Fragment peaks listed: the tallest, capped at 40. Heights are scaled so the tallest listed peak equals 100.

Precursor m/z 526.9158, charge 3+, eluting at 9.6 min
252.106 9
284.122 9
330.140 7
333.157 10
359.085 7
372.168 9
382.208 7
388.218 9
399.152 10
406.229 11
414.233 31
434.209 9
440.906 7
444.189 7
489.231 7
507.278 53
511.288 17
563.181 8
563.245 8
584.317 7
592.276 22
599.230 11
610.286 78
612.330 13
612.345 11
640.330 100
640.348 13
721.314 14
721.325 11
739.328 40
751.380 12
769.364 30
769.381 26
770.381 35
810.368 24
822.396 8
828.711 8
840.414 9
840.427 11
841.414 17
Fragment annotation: y4+ = 406.229 | y5+ +T = 507.278 | y6+ +C = 610.286 | y7+ +E = 739.328 | y8+ +A = 810.368 | b4+ = 414.233 | b5+ +P = 511.288 | b6+ +E = 640.330 | b7+ +E = 769.381 | b8+ +A = 840.414 | y4-H2O+ = 388.218 | y6-H2O+ = 592.276 | y7-H2O+ = 721.314 | b8-H2O+ = 822.396 | GPE internal = 284.122 | CTK internal = 333.157 | DGPE internal = 399.152 | CTKT internal = 434.209
Match: KLDGPEEAECTKTGT (99%)
PTMs: none; Calculated mass: 1577.7243 Da; Precursor mass error: +0.8 ppm; Explained intensity: 65%; Backbone bonds with an ion: 8 of 14; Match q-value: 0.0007; Residues the ladder does not order: K1-G4, K12-T15

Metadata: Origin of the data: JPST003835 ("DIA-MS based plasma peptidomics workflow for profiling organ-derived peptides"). The biological source of the sample is Mus musculus. Sample conditions: material: plasma; extract: endogenous peptide extract. Measurement was carried out with no protease digestion. Data were collected on timsTOF HT.